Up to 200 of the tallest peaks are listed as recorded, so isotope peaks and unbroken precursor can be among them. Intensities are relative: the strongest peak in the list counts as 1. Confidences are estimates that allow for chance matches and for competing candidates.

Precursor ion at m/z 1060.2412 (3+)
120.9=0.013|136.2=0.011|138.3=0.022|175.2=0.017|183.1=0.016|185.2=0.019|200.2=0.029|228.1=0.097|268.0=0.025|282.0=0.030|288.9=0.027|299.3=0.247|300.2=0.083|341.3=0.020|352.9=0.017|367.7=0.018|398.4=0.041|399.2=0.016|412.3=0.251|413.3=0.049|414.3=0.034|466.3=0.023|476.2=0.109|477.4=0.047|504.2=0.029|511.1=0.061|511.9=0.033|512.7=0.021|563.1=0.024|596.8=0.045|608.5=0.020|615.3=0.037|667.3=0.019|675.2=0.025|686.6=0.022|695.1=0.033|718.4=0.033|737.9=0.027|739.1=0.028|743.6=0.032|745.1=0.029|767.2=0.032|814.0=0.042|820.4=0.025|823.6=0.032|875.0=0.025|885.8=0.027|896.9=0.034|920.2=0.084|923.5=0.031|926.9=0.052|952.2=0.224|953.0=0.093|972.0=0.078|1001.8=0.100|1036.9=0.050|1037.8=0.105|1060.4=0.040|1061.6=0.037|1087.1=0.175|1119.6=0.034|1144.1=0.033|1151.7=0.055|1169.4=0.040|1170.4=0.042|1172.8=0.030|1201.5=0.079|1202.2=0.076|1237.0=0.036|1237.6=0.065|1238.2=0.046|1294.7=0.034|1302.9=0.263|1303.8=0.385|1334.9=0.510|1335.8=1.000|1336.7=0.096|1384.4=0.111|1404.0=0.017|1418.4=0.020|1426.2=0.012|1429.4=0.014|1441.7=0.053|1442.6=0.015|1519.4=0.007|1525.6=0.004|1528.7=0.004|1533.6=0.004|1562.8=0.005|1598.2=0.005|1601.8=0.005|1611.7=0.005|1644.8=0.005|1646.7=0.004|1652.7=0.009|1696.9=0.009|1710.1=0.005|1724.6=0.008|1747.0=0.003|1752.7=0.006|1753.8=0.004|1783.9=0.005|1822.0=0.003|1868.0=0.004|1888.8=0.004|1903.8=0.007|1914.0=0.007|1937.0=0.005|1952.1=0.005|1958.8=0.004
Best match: NLALVPVATQVAVPSSVGGM(+15.99)VRPVTGADMGIR (98%)
Modified residues: oxidation on M20
Molecular formula: C137H236N40O42S2
Monoisotopic mass: 3177.7002 Da
Matched intensity: 31%
Bond coverage: 10 of 31
Precursor neutral mass: 3177.702 Da
Order not shown by the fragments: N1-L2, P6-V11, P14-V24, T25-A27, M29-R32
Peak annotations: y4 at 476.2 | y8 at 820.4 | y19^2 at 952.2 | y20^2 at 1001.8 | y21^2 at 1036.9 | y27^2 at 1334.9 | y28^2 at 1384.4 | b2 at 228.1 | b3 at 299.3 | b4 at 412.3 | b5 at 511.1 | b27^2 at 1294.7 | a2 at 200.2 | b4+i at 413.3 | y4+i at 477.4

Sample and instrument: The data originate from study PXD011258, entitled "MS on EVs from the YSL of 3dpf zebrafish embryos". Species: Danio rerio. Conditions of this sample: material: extracellular vesicles. Enzyme: trypsin. How were the spectra acquired? On LTQ Orbitrap, using HCD. Expect fragment mass errors of up to 0.5 m/z.